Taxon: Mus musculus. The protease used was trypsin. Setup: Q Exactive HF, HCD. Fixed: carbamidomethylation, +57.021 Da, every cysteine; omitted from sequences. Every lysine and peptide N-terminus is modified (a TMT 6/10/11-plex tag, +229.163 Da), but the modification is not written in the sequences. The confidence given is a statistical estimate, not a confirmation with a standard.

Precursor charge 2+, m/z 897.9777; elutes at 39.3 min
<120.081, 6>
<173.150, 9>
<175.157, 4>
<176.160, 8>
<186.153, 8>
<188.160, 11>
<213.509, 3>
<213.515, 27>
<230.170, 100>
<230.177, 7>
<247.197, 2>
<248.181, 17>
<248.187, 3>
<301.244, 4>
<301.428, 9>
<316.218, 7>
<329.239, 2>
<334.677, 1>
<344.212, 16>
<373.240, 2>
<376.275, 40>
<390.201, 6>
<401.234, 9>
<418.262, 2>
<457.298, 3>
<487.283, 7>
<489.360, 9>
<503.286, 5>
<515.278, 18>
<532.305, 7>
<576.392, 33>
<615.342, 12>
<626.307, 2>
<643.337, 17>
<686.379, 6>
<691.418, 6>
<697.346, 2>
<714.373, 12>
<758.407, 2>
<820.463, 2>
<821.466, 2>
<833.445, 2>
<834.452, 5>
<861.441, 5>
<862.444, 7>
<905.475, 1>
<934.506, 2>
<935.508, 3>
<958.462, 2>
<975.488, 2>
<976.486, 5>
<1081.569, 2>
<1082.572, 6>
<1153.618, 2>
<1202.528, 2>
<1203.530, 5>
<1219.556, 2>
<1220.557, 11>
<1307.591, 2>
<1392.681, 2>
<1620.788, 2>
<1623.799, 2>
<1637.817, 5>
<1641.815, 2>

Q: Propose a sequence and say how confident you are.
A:
* NGNQAFNEDSLK - 0.99

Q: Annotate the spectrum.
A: immonium F at 120.081 | tag ion at 230.170 | a1 at 316.218 | b1 at 344.212 | a2 at 373.240 | y1 at 376.275 | b2 at 401.234 | a3 at 487.283 | y2 at 489.360 | b3 at 515.278 | y3 at 576.392 | a4 at 615.342 | b4-NH3 at 626.307 | b4 at 643.337 | a5 at 686.379 | y4 at 691.418 | b5-NH3 at 697.346 | b5 at 714.373 | y5 at 820.463 | y5 M+1 at 821.466 | a6 at 833.445 | b6 at 861.441 | y6 at 934.506 | b7-NH3 at 958.462 | b7 at 975.488 | y7 at 1081.569 | b9-NH3 at 1202.528 | b9 at 1219.556

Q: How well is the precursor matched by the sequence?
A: m/z calculated: 897.9730. Resulting error: +5.3 ppm.